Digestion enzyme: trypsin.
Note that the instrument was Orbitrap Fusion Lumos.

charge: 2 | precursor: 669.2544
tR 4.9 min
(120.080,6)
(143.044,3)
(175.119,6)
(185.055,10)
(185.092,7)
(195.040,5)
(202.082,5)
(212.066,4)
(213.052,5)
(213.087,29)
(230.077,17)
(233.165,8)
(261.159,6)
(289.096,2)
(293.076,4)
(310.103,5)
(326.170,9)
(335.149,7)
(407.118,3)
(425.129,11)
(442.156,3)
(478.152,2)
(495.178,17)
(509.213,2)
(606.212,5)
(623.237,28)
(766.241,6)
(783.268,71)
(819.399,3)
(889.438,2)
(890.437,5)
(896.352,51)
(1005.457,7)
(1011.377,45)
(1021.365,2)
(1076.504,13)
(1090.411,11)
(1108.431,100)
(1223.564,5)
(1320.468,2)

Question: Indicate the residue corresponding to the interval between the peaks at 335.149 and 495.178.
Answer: Peak-to-peak difference 160.029; matches cysteine (C) with carbamidomethylation, residue mass 160.031.

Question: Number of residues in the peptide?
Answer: Peptide length = 10 residues.

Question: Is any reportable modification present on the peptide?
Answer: The answer is yes: carbamidomethylation on C6, carbamidomethylation on C8 and carbamidomethylation on C9.

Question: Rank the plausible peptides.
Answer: {"DNPDLC[+57.0215]QC[+57.0215]C[+57.0215]R": "99%"}

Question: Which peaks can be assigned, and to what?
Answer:
y1	175.12
int(PD-CO)	185.09
a2	202.08
b2-H2O	212.07
b2-NH3	213.05
int(PD)	213.09
b2	230.08
int(C[+57.0215]Q)	289.10
b3-NH3	310.10
int(PDL)	326.17
y2	335.15
b4-NH3	425.13
b4	442.16
y3-NH3	478.15
y3	495.18
y4-NH3	606.21
y4	623.24
y5-NH3	766.24
y5	783.27
y6	896.35
y7	1011.38
y8-H2O	1090.41
y8	1108.43

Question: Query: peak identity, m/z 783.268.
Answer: You are looking at y5 at m/z 783.268, which corresponds to the last 5 residues (CQCCR), charge 1+.

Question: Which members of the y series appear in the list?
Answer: y1, y2, y3, y4, y5, y6, y7 and y8.

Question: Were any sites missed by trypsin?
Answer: Zero missed sites.

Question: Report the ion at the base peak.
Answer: That peak, m/z 1108.431, is y8: the last 8 residues (PDLCQCCR), charge 1+.